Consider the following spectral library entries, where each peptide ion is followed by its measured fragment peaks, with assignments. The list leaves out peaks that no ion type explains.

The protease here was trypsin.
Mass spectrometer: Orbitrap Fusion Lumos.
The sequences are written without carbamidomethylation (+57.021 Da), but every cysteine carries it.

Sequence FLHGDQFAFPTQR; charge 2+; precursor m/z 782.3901
175.119 <10>(y1)  195.087 <10>(int HG)
233.165 <6>(a2)  251.150 <4>(int LH)
310.115 <8>(int HGD)  380.208 <9>(b3-18)
398.219 <14>(b3)  438.174 <4>(int HGDQ)
484.252 <16>(y4-17)  501.279 <25>(y4)
570.267 <3>(b5)  631.322 <4>(y5-17)
648.346 <13>(y5)  698.325 <4>(b6)
719.385 <18>(y6)  845.393 <3>(b7)
866.453 <18>(y7)  916.424 <5>(b8)
976.498 <3>(y8-18)  977.486 <11>(y8-17)
994.513 <38>(y8)  1092.514 <4>(y9-17)
1109.540 <25>(y9)  1149.541 <3>(y10-17)
1166.565 <100>(y10)  1285.598 <5>(y11-18)
1303.628 <53>(y11)
Match confidence: firm

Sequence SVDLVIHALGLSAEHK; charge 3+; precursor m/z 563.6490
147.113 <5>(y1)  159.113 <100>(a2)
187.108 <24>(b2)  201.124 <17>(int LS)
209.104 <7>(int HA)  229.119 <24>(int DL)
251.151 <6>(int IH)  266.163 <5>(y2-18)
284.172 <16>(y2)  302.136 <14>(b3)
322.189 <6>(int IHA)  328.188 <24>(int VDL)
571.283 <13>(y5)  684.370 <5>(y6)
741.392 <28>(y7)  854.477 <29>(y8)
907.502 <6>(y9-18)  925.512 <51>(y9)
1044.566 <10>(y10-18)  1062.575 <96>(y10)
1175.660 <31>(y11)  1274.731 <13>(y12)
1387.806 <13>(y13)  1484.816 <9>(y14-18)
1502.839 <66>(y14)
Match confidence: firm